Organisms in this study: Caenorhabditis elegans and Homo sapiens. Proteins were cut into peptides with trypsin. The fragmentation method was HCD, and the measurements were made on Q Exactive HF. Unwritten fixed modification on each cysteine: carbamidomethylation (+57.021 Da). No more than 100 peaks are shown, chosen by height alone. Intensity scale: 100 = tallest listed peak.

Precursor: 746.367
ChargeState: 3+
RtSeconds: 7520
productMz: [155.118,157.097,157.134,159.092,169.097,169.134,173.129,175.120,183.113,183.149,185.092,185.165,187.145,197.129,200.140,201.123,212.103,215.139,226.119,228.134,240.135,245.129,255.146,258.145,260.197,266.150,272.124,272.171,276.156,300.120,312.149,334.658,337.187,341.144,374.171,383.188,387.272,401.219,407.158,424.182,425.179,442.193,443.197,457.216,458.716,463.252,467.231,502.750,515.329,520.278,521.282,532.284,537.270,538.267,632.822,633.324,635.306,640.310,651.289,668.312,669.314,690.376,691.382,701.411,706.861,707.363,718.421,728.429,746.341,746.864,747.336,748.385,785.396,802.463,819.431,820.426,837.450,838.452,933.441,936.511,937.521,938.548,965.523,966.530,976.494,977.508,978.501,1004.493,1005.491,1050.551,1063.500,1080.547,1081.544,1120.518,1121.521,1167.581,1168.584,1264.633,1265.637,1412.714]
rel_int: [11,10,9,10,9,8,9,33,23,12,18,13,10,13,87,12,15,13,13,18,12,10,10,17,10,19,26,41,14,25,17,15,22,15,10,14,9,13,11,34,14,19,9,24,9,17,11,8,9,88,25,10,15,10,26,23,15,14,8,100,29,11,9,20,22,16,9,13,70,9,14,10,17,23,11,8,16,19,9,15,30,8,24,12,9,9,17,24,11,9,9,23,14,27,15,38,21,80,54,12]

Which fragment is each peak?
  276.156 y(2) +EK
  520.278 y(4) +PF
  635.306 y(5) +D
  748.385 y(6) +L
  819.431 y(7) +A
  1063.500 y(9) +DE
  1120.518 y(10) +G
  785.396 y(15)^2
  457.216 b(4)
  668.312 b(6) +PN
  334.658 b(6)^2
  383.188 b(7)^2 +P
  467.231 b(9)^2 +PA
  1004.493 b(10) +A
  502.750 b(10)^2
  258.145 y(2)-H2O
  651.289 b(6)-NH3
  458.716 b(9)-NH3^2
  976.494 a(10)
  240.135 internal PAA
  266.150 internal PPA
  337.187 internal PPAA
  374.171 internal PFE
  521.282 y(4) iso1
  669.314 b(6) iso1
  1005.491 b(10) iso1
  1121.521 y(10) iso1

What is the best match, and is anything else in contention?
DRANPNPPAALGDEALDPFEK, 99%

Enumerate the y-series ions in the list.
y2, y4, y5, y6, y7, y9, y10 and y15.

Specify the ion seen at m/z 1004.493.
m/z 1004.493 is assigned as b(10), that is, the first 10 residues (DRANPNPPAA), charge 1+.

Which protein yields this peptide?
Putative polypeptide N-acetylgalactosaminyltransferase 10 (gly-10, O45947, Caenorhabditis elegans), residues 115 to 135.

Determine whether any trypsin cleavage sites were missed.
1 skipped, after R2.